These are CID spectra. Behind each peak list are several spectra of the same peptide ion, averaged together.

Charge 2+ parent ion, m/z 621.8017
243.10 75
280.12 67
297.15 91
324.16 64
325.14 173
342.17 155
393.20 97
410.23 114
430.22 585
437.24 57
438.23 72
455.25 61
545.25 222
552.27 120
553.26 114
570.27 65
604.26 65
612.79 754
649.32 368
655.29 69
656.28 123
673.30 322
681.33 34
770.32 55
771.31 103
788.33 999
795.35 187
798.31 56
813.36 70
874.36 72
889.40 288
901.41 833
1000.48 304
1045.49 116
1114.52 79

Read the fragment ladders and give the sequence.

The precursor m/z of 621.8017 at charge 2+ translates to a neutral mass of 1241.589 Da.

y ladder, starting at 19.018 for water plus a proton, read from the C-terminus:
y ion 430.22: +411.20 = an open gap
y ion 545.25: +115.03 = D
y ion 673.30: +128.05 = Q
y ion 788.33: +115.03 = D
y ion 901.41: +113.08 = L/I
y ion 1000.48: +99.07 = V
y ion 1114.52: +114.04 = N
Going from the last y ion to the whole peptide (MH+): 128.08 = Q

Here is the b series, read from the N-terminus and starting from a proton (1.007):
b2 243.10: +242.09 = tentatively N + Q, order unknown
b3 342.17: +99.07 = V
b4 455.25: +113.08 = L/I
b5 570.27: +115.02 = D
b7 813.36: +243.09 = tentatively D + Q, or E + N, or G + W, order unknown
Last b ion to whole peptide (MH+, less water): 411.23 = an open gap

These steps get as far as QNVLDQD<411.20>, leaving the gaps open. Any L could be I.

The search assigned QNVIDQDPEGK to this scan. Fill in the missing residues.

- PEGK: calculated 411.212, observed 411.20
Whole peptide: calculated 1241.589 Da, measured 1241.589.

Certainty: almost certain, 99%
Fragment ions:
y4 430.22
y5 545.25
y6 673.30
y7 788.33
y8 901.41
y9 1000.48
y10 1114.52
b2 243.10
b3 342.17
b4 455.25
b5 570.27
b7 813.36
y6-18 655.29
y6-17 656.28
y7-18 770.32
y7-17 771.31
b3-18 324.16
b3-17 325.14
b4-18 437.24
b4-17 438.23
b5-18 552.27
b5-17 553.26
b7-18 795.35
precursor-18^2 612.79